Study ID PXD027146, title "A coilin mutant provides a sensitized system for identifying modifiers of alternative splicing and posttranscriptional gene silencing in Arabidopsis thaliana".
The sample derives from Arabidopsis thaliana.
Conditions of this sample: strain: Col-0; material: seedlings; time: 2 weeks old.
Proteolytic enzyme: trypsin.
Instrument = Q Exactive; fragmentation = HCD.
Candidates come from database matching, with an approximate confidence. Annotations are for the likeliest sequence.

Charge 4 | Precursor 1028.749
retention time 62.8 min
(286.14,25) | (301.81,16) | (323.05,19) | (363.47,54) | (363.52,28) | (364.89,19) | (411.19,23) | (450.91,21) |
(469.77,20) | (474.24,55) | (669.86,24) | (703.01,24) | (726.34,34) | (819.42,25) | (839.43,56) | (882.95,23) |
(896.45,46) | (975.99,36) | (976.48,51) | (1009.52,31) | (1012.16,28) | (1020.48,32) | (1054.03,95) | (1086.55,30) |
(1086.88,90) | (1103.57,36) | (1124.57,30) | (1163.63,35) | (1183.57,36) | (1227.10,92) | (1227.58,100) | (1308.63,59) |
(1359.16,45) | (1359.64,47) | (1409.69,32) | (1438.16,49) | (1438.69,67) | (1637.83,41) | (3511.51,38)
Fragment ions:
1054.03	y18(2+)
1227.10	y21(2+)
1308.63	y22(2+)
839.43	b9
474.24	y4
1438.16	y25(2+)
896.45	b10
1359.16	y23(2+)
975.99	y16(2+)
1103.57	y19(2+)
1183.57	y20(2+)
726.34	b8
1409.69	y24(2+)
1009.52	b11
1124.57	b12
286.14	y5-H2O(2+)
703.01	y18(3+)
882.95	y15(2+)
Top candidate: (ac)-SGKGEGPAIGIDLGTTYSC(cam)VGVWQHDRVEIIANDQGNR
Confidence: probable, 90%
Not ruled out: none
Elemental formula: C175H275N53O60S
Calculated monoisotopic mass: 4110.9818 Da
Explained intensity: 50%
Bond coverage: 16 of 37
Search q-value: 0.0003
Residues the ladder does not order: S1-A8, G21-V22, Q24-D34, Q35-R38